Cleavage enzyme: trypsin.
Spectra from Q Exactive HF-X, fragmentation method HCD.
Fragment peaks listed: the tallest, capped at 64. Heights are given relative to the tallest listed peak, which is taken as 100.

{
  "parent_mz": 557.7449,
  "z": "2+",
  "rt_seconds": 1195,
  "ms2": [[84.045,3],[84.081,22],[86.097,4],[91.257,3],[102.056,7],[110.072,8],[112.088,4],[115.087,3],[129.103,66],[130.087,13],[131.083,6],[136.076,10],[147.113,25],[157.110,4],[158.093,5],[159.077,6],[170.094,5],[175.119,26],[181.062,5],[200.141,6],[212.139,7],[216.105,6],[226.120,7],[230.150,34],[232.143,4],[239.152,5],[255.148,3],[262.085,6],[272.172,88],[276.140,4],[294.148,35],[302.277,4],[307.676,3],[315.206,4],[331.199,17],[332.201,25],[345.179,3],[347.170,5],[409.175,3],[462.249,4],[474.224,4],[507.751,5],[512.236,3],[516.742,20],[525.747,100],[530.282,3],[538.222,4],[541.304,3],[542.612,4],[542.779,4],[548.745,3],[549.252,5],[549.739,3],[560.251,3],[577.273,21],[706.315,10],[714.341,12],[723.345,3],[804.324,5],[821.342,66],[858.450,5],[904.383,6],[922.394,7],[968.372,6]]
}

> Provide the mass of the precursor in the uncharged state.
Neutral mass: 1113.475 Da; formula: (m/z − 1.00728) × 2.

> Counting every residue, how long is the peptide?
A total of 9 residues.

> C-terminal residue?
That is lysine (K).

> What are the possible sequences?
* RGTFDEDM(ox)K (very strong)

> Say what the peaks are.
147.113 (y1), 294.148 (y2), 409.175 (y3), 538.222 (y4), 462.249 (b4), 577.273 (b5), 706.315 (b6), 821.342 (b7), 968.372 (b8), 129.103 (y1-H2O), 130.087 (y1-NH3), 230.150 (y2-CH4SO), 276.140 (y2-H2O), 345.179 (y3-CH4SO), 560.251 (b5-NH3), 804.324 (b7-NH3), 904.383 (b8-CH4SO), 525.747 (precursor-CH4SO^2+), 548.745 (precursor-H2O^2+), 84.045 (imm. E-H2O), 84.081 (imm. K-NH3), 102.056 (imm. E), 112.088 (imm. R-NH3)

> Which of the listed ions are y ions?
y1, y2, y3 and y4.